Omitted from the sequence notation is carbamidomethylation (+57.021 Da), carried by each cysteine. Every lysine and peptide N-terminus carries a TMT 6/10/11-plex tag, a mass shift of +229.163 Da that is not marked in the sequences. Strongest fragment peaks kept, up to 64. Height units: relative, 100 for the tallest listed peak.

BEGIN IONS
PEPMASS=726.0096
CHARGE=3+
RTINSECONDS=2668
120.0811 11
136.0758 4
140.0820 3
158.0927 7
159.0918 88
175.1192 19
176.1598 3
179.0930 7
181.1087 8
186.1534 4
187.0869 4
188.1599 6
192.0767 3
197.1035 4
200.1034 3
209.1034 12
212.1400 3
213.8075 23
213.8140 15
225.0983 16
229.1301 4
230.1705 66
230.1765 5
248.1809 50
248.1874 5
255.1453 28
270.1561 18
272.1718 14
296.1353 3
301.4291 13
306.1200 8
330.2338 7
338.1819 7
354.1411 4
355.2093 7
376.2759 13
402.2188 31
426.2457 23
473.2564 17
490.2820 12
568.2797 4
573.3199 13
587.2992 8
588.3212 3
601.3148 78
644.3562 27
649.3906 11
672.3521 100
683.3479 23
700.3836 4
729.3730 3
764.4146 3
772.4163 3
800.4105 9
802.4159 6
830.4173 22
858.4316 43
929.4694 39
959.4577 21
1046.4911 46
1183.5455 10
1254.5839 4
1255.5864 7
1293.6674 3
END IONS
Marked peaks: 175.1192 = y1 +R, 272.1718 = y2 +P, 402.2188 = b2 +GD, 473.2564 = b3 +A, 601.3148 = b4 +Q, 672.3521 = b5 +A, 858.4316 = b6 +W, 929.4694 = b7 +A, 158.0927 = y1-NH3, 255.1453 = y2-NH3, 355.2093 = y3-CH4SO, 426.2457 = y4-CH4SO, 683.3479 = y7-CH4SO, 830.4173 = y8-CH4SO, 959.4577 = y9-CH4SO, 1046.4911 = y10-CH4SO, 1183.5455 = y11-CH4SO, 1254.5839 = y12-CH4SO, 568.2797 = b9-H2O 2+, 573.3199 = a4, 644.3562 = a5, 181.1087 = AH-CO internal, 197.1035 = HS-CO internal, 200.1034 = AQ internal, 209.1034 = AH internal, 225.0983 = HS internal, 296.1353 = AHS internal, 354.1411 = HSE internal, 120.0811 = imm. F, 159.0918 = imm. W, 230.1705 = tag ion
Candidate sequences: {"GDAQAWAHSEFGAEAM[+15.9949]PR": "90%"}
PTMs: oxidation on M16 | Calculated mass: 2175.0006 Da | Explained intensity: 74% | Cleavages seen: 8 of 17 | Protein: G-protein coupled receptor-associated sorting protein 2 (Gprasp2, Q8BUY8) | Protein positions: 121-138 | Organism: Mus musculus | Precursor neutral mass: 2175.007 Da | Order not shown by the fragments: G1-D2, H8-M16

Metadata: Sample from Mus musculus. Sample conditions: run type: fraction series; material: hippocampus; time: 12 months of age; extract: RIPA-insoluble fraction (8 M urea, 2% SDS); tmt mix: wild type and N40K transgenic; fraction: 32. Peptides were generated by digestion with trypsin. The spectra come from Q Exactive HF, and fragmentation was by HCD.